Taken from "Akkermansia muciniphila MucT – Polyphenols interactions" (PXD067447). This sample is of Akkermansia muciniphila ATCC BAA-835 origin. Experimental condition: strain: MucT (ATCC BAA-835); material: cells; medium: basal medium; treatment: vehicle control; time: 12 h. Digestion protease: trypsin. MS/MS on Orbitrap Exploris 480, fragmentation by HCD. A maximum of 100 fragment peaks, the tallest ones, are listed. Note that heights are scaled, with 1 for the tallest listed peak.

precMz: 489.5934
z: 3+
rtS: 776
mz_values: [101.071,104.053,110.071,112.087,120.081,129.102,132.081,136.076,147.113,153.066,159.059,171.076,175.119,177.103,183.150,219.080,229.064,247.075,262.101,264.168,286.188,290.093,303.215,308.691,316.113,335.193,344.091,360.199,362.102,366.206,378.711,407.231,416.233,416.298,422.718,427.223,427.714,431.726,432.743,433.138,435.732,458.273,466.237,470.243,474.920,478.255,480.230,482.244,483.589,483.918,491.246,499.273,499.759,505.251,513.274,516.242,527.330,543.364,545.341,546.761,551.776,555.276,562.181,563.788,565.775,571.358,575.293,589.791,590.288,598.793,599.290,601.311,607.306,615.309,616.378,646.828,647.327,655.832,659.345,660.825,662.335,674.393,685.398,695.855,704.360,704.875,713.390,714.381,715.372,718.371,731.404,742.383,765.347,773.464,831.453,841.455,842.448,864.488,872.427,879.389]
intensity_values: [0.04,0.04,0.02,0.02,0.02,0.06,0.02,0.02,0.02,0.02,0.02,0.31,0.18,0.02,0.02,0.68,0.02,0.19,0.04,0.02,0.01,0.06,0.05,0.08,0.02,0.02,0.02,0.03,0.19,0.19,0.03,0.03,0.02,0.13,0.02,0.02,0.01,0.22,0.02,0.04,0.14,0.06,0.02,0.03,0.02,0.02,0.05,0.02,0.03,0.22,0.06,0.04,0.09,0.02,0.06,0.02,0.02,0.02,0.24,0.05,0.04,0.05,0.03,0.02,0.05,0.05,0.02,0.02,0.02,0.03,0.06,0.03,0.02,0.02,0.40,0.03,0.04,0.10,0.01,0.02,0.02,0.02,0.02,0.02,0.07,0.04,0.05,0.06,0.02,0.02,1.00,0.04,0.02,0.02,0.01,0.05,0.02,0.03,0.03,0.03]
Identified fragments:
y1 175.119
y3 360.199
y8^2 505.251
y10^2 599.290
y11^2 655.832
b4 458.273
b5 571.358
b6 685.398
b11^2 646.828
y4-NH3 499.273
y5-NH3 662.335
y6-NH3 765.347
y7-NH3 879.389
y10-H2O^2 590.288
y11-NH3^2 647.327
a5 543.364
parent-H2O^3 483.589
parent-NH3^3 483.918
imm. Q 101.071
imm. R-NH3 112.087
imm. Y 136.076
Likeliest peptide: RLTSINCYRGQR
Confidence in the match: 0.90
Mods: none
Formula: C60H103N23O18S
Precursor error: +0.8 ppm
Backbone bonds with an ion: 7 of 11
Source protein: Small ribosomal subunit protein uS13 (rpsM, B2UNG5)
Neutral mass: 1465.758 Da